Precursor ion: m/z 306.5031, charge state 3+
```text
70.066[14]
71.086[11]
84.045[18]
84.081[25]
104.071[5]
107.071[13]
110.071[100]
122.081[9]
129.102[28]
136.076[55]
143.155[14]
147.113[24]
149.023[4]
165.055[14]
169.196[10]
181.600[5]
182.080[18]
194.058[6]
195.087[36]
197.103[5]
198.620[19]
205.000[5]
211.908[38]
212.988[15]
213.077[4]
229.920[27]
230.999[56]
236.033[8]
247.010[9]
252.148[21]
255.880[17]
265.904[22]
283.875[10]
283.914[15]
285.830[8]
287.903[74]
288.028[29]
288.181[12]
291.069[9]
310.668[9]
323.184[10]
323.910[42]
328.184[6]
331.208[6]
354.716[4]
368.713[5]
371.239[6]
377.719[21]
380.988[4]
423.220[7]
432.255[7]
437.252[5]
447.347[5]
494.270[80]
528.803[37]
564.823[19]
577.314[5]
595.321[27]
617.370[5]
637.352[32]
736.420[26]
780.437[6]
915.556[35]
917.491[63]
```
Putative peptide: HGKTGRVY (99%)
Mods: none | Calculated monoisotopic mass: 916.4879 Da | Precursor mass error: -0.5 ppm | Bonds covered: 7 of 7 | Residues the ladder does not order: none
Ion assignments:
imm. K-NH3	84.081
imm. H	110.071
imm. Y	136.076
y1	182.080
b2	195.087
b6-NH3++	310.668
b3	323.184
b7++	368.713
y3	437.252
y4	494.270
y5-H2O	577.314
y5	595.321
b6	637.352
b7	736.420
y7	780.437
prec	917.491

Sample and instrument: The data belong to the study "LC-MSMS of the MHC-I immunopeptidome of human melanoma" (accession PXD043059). Sample origin: Homo sapiens. Experimental condition: extract: MHC class I immunoprecipitated peptides. The peptides went into the measurement without being digested by a protease. What were the spectra measured on? orbitrap.